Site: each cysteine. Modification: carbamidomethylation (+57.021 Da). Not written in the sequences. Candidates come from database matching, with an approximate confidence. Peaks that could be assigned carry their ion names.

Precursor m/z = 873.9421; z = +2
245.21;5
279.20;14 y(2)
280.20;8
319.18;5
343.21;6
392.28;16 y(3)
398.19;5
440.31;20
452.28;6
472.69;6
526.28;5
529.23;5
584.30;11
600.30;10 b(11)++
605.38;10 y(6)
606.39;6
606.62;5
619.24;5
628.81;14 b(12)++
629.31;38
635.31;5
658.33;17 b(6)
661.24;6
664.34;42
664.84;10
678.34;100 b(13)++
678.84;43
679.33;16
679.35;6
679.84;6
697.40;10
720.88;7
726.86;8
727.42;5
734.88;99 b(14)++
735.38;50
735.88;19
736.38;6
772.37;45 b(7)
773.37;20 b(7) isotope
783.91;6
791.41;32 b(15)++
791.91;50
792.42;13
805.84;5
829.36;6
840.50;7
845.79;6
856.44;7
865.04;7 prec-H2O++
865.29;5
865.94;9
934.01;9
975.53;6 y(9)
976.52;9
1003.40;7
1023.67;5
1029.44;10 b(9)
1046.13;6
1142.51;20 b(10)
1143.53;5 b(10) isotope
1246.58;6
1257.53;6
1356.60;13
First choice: TADDRVNPCIGGVILF
Certainty: 0.99
PTMs: only the fixed ones; Calculated monoisotopic mass: 1745.8771 Da; Bond coverage: 9 of 15; From protein: Fructose-bisphosphate aldolase A (ALDOA, P04075); Location: 65-80; Species: Homo sapiens

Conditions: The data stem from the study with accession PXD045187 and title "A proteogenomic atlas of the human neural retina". The analysed material came from Homo sapiens. The sample: material: neural retina; clinical group: healthy (no visual impairment). The digestion used chymotrypsin. Measured on timsTOF Pro 2. Fragment m/z values are accurate only to about 0.5.